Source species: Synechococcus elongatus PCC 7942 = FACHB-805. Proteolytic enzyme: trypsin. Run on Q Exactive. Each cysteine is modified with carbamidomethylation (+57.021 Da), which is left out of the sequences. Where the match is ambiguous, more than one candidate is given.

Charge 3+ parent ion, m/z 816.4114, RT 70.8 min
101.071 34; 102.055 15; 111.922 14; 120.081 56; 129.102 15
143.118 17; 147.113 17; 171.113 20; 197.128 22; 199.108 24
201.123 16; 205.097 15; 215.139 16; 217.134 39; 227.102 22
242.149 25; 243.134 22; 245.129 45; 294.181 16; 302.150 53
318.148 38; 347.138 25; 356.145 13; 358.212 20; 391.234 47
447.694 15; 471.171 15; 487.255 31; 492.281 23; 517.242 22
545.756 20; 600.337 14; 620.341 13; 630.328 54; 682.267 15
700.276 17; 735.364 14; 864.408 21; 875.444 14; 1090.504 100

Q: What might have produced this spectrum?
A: AVM(+15.99)AQLPFLELQPEEDQTPFK
Confidence: firm, 99%

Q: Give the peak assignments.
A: 101.071 is imm Q; 102.055 is imm E; 120.081 is imm F; 129.102 is y1-H2O+; 143.118 is a2+; 147.113 is y1+; 171.113 is b2+; 199.108 is internal TP; 215.139 is internal LE-CO; 217.134 is internal PF-CO; 227.102 is internal PE; 242.149 is internal QL; 243.134 is internal LE; 245.129 is internal PF; 294.181 is y2+; 318.148 is b3+; 347.138 is internal M(+15.99)AQ; 356.145 is internal PEE; 358.212 is internal LPF; 391.234 is y3+; 471.171 is internal PEED; 487.255 is internal PFLE; 492.281 is y4+; 517.242 is b5+; 545.756 is y9++; 600.337 is internal PFLEL; 620.341 is y5+; 630.328 is b6+; 700.276 is internal PEEDQT; 735.364 is y6+; 864.408 is y7+; 1090.504 is y9+

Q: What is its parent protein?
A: sucrose-phosphate synthase (Synpcc7942_0808, Q31Q29), residues 562 to 582; it is shared, with other genes numbering 1.

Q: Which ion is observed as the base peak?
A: Ion: y9+. m/z: 1090.504. Corresponds to the last 9 residues (PEEDQTPFK), charge 1+.